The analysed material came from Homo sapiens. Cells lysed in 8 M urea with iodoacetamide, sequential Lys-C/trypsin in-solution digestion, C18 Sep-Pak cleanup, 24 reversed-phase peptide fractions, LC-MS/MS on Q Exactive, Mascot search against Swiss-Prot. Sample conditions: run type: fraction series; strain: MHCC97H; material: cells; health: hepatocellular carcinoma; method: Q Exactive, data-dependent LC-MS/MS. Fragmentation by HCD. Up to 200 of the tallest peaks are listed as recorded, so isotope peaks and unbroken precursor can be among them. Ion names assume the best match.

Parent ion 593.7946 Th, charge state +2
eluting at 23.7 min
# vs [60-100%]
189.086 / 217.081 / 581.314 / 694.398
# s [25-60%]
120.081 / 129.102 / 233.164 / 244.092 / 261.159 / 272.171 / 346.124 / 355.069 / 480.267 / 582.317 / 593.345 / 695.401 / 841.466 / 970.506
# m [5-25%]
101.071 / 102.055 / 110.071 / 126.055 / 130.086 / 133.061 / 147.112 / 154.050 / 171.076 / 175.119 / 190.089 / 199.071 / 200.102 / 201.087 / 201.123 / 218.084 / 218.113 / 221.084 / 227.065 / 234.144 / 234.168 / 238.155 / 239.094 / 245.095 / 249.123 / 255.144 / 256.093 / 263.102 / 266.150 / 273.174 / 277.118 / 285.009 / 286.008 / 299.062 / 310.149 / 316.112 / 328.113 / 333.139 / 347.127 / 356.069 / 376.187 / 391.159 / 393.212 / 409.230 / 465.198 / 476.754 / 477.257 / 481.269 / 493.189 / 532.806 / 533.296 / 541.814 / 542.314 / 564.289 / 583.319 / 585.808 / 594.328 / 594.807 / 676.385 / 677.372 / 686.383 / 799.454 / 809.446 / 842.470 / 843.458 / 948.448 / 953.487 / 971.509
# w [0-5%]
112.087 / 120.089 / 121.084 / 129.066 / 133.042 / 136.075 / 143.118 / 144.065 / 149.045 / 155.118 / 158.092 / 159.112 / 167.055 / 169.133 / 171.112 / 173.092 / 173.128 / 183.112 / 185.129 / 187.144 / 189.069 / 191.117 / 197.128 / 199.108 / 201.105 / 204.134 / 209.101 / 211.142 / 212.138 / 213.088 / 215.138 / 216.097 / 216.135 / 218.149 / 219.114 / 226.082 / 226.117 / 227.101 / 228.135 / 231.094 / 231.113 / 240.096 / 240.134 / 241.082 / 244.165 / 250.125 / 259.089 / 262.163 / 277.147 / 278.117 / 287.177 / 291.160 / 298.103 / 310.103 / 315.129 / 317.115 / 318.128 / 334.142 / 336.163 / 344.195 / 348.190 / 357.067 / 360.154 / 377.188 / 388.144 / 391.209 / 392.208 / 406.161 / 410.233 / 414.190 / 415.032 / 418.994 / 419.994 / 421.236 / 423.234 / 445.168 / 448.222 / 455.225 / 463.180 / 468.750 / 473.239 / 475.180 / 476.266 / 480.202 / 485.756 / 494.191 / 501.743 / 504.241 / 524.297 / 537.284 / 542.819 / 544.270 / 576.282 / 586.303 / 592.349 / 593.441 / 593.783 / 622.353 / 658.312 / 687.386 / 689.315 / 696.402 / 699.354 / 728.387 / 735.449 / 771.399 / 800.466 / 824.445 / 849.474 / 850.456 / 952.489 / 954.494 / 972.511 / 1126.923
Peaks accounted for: Imm-E 102.055, Imm-H 110.071, Imm-R-NH3 112.087, Imm-F 120.081, Imm-F iso1 121.084, y1-NH3 158.092, internal TA 173.092, y1 175.119, internal LT-CO 187.144, a2 189.086, a2 iso1 190.089, internal LT-H2O 197.128, b2-H2O 199.071, internal AH 209.101, internal LT 215.138, b2 217.081, b2 iso1 218.084, internal FL-CO 233.164, internal FL-CO iso1 234.168, internal EE-H2O 241.082, internal EF-CO 249.123, internal EF-CO iso1 250.125, y2-NH3 255.144, internal EE 259.089, internal FL 261.159, internal FL iso1 262.163, y2 272.171, y2 iso1 273.174, internal EF 277.118, y5²⁺ 291.160, internal TAH 310.149, a3 318.128, b3-H2O 328.113, b3 346.124, b3 iso1 347.127, y3-NH3 392.208, internal EEF 406.161, y3 409.230, y3 iso1 410.233, y7²⁺ 421.236, internal LTAH 423.234, a4 465.198, b4-H2O 475.180, y8-H2O²⁺ 476.754, y8-H2O²⁺ iso1 477.257, y4 480.267, y4 iso1 481.269, y8²⁺ 485.756, b4 493.189, b4 iso1 494.191, y5-NH3 564.289, y5 581.314, y5 iso1 582.317, y5 iso2 583.319, y6-H2O 676.385, y6-NH3 677.372, b6-H2O 689.315, y6 694.398, y6 iso1 695.401, y6 iso2 696.402, y7-NH3 824.445, y7 841.466, y7 iso1 842.470, y8-H2O 952.489, y8-NH3 953.487, y8-NH3 iso1 954.494, y8 970.506, y8 iso1 971.509, y8 iso2 972.511
Best match: SEEFLTAHPR 0.99
Modified residues: none | Molecular formula: C52H79N15O17 | Monoisotopic mass: 1185.5778 Da | Matched intensity: 58% | Bond coverage: 8 of 9 | Source protein: Tubulin-specific chaperone E (TBCE, Q15813) | Order not fixed by the main ion series: S1-E2